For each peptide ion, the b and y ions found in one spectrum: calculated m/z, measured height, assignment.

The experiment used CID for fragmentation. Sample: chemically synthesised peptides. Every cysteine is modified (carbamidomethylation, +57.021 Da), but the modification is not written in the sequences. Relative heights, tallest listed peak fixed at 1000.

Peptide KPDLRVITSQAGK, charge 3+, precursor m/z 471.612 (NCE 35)
- 138.089 (20) y3++
- 147.113 (10) y1
- 204.134 (90) y2
- 226.155 (50) b2
- 245.635 (10) y5++
- 275.171 (30) y3
- 296.158 (10) y6++
- 305.687 (10) b5++
- 341.182 (120) b3
- 411.763 (20) b7++
- 454.266 (150) b4
- 462.287 (720) b8++
- 490.262 (10) y5
- 536.827 (570) y10++
- 569.833 (20) b10++
- 591.310 (10) y6
- 594.341 (120) y11++
- 605.351 (400) b11++
- 633.862 (90) b12++
- 642.867 (1000) y12++

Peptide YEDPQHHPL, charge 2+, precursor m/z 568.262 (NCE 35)
- 229.155 (360) y2
- 293.113 (230) b2
- 364.696 (650) y6++
- 366.214 (90) y3
- 408.140 (460) b3
- 422.209 (1000) y7++
- 454.188 (40) b7++
- 486.730 (100) y8++
- 503.272 (200) y4
- 505.193 (10) b4
- 631.331 (30) y5
- 633.251 (50) b5
- 728.384 (870) y6
- 770.310 (90) b6
- 843.411 (320) y7
- 907.369 (470) b7
- 972.453 (20) y8

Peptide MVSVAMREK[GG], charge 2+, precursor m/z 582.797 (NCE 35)
- 231.116 (240) b2
- 261.156 (170) y1
- 318.148 (120) b3
- 339.174 (10) y4++
- 374.692 (70) y5++
- 390.198 (140) y2
- 417.217 (50) b4
- 424.226 (10) y6++
- 467.742 (610) y7++
- 488.254 (100) b5
- 517.277 (120) y8++
- 546.299 (340) y3
- 619.294 (30) b6
- 677.340 (610) y4
- 748.377 (1000) y5
- 775.395 (300) b7
- 847.445 (180) y6
- 904.438 (280) b8
- 934.477 (800) y7
- 1033.546 (30) y8

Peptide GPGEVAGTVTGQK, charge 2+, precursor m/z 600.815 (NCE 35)
- 212.103 (50) b3
- 275.171 (30) y2
- 332.193 (70) y3
- 341.146 (230) b4
- 430.745 (20) y9++
- 433.241 (150) y4
- 440.214 (250) b5
- 495.267 (130) y10++
- 511.251 (270) b6
- 523.777 (100) y11++
- 532.309 (120) y5
- 568.273 (210) b7
- 572.304 (150) y12++
- 633.357 (110) y6
- 669.320 (20) b8
- 690.378 (830) y7
- 761.415 (1000) y8
- 768.389 (50) b9
- 860.484 (610) y9
- 869.436 (70) b10
- 926.458 (30) b11
- 989.526 (150) y10
- 1046.548 (110) y11
- 1054.516 (80) b12

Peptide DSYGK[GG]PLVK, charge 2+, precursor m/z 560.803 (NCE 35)
- 203.066 (20) b2
- 246.181 (30) y2
- 349.732 (30) y5++
- 366.130 (30) b3
- 378.242 (40) y6++
- 423.151 (50) b4
- 456.318 (680) y4
- 459.774 (1000) y7++
- 503.290 (340) y8++
- 665.289 (300) b5
- 698.456 (140) y5
- 755.477 (660) y6
- 875.426 (20) b7
- 918.541 (100) y7
- 974.494 (170) b8

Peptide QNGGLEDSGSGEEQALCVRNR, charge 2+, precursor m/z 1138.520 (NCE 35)
- 714.305 (43) b7
- 781.871 (1000) y14++
- 839.384 (149) y15++
- 988.958 (21) y18++
- 1016.542 (43) y8
- 1017.469 (64) y19++
- 1074.490 (106) y20++
- 1131.455 (43) b12
- 1145.584 (21) y9
- 1562.734 (192) y14

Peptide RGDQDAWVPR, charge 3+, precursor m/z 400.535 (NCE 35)
- 136.589 (40) y2++
- 175.119 (40) y1
- 186.124 (50) y3++
- 229.111 (20) b4++
- 272.172 (310) y2
- 279.163 (520) y4++
- 286.625 (130) b5++
- 314.682 (100) y5++
- 322.143 (890) b6++
- 329.157 (50) b3
- 371.240 (740) y3
- 372.195 (200) y6++
- 415.183 (590) b7++
- 436.225 (30) y7++
- 457.215 (60) b4
- 464.717 (270) b8++
- 493.738 (150) y8++
- 513.244 (20) b9++
- 522.249 (50) y9++
- 557.319 (1000) y4
- 572.242 (440) b5
- 628.357 (40) y5
- 643.279 (440) b6
- 829.359 (40) b7